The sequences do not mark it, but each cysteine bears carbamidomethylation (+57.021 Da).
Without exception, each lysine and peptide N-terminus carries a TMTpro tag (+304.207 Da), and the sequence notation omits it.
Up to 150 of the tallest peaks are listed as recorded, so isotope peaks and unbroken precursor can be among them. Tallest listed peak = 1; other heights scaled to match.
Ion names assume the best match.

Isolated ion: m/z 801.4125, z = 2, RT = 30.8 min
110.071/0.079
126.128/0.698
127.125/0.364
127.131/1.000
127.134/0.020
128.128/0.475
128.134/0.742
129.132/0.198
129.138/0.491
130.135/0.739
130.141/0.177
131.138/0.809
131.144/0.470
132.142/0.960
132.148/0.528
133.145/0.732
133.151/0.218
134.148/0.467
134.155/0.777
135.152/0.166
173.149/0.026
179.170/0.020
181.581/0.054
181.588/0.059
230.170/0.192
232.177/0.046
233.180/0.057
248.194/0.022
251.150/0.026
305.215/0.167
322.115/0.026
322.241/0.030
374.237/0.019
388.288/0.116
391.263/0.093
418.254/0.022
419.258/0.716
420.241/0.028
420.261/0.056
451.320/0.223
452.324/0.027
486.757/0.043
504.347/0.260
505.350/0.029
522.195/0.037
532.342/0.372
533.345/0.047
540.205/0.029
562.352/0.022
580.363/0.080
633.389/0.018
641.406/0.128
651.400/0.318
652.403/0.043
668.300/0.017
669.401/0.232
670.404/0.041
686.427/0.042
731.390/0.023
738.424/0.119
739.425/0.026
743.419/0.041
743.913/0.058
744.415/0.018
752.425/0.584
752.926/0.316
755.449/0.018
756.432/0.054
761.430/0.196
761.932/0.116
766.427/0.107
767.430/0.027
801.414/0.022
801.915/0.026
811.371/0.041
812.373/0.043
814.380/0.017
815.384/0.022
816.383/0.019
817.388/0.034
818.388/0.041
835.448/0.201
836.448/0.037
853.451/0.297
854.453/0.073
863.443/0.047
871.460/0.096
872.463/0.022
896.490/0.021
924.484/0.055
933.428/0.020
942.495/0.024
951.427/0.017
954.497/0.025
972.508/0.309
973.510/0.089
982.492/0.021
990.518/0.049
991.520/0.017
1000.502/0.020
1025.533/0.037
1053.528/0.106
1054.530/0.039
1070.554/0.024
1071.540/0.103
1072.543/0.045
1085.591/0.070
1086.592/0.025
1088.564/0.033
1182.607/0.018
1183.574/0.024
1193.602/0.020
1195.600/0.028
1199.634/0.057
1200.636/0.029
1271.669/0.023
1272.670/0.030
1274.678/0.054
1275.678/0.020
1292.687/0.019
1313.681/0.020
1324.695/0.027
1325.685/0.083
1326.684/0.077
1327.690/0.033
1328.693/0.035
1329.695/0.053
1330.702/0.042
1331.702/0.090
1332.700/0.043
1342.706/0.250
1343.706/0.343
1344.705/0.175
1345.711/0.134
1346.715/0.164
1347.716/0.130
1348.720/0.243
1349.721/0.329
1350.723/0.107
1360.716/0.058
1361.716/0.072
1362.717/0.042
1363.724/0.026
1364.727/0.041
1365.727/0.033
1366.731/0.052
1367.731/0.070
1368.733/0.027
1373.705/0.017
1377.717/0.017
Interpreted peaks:
127.13 tag reporter
132.14 tag reporter
131.14 tag reporter
134.16 tag reporter
128.13 tag reporter
130.14 tag reporter
133.15 tag reporter
419.26 b1
126.13 tag reporter
752.43 prec-H3PO4^2
132.15 tag reporter
129.14 tag reporter
128.13 tag reporter
131.14 tag reporter
134.15 tag reporter
532.34 b2
127.13 tag reporter
651.40 y3
752.93 prec-H3PO4^2+i
972.51 y6-H3PO4
853.45 b5-H3PO4
504.35 a2
669.40 b3
451.32 y1
133.15 tag reporter
835.45 y5-H3PO4
129.13 tag reporter
130.14 tag reporter
305.22 intact tag
135.15 tag reporter
641.41 a3
738.42 b4-H3PO4
766.43 y4
1053.53 b7-H3PO4
391.26 a1
973.51 y6-H3PO4+i
580.36 y2
110.07 immonium H
854.45 b5-H3PO4+i
1085.59 y7-H3PO4
420.26 b1+i
924.48 b6-H3PO4
533.35 b2+i
486.76 y6-H3PO4^2
652.40 y3+i
670.40 b3+i
818.39 b4-H2O
1054.53 b7-H3PO4+i
836.45 y5-H3PO4+i
505.35 a2+i
452.32 y1+i
767.43 y4+i
739.43 b4-H3PO4+i
801.92 prec^2+i
251.15 int. IH
1086.59 y7-H3PO4+i
1183.57 y7
562.35 y2-H2O
801.41 prec^2
127.13 tag reporter
933.43 y5
633.39 y3-H2O
951.43 b5
Candidate: NIHS[Phospho]DAEK, very high
Chemical formula: C53[13C]14H111N14[15N]4O24P
Monoisotopic mass: 1600.8107 Da
Precursor mass error: -0.2 ppm
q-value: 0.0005
Protein's organism: Plasmodium falciparum
Neutral mass: 1600.810 Da

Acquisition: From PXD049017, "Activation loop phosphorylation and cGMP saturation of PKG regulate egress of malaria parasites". Organism of origin: Plasmodium falciparum 3D7. Recorded for this sample: strain: 3D7; material: schizonts; treatment: compound 2 for 2 h then washout for 15 min; extract: phosphopeptides (SMOAC TiO2 and Fe-NTA), high pH reversed-phase fraction; tmt mix: PKG-GFP control, pkg T695A and pkg T695E lines (rapamycin treated), 3 biological x 2 technical replicates; fraction: 4. The proteins underwent trypsin digestion. MS2 spectra: HCD, acquired on Orbitrap Eclipse.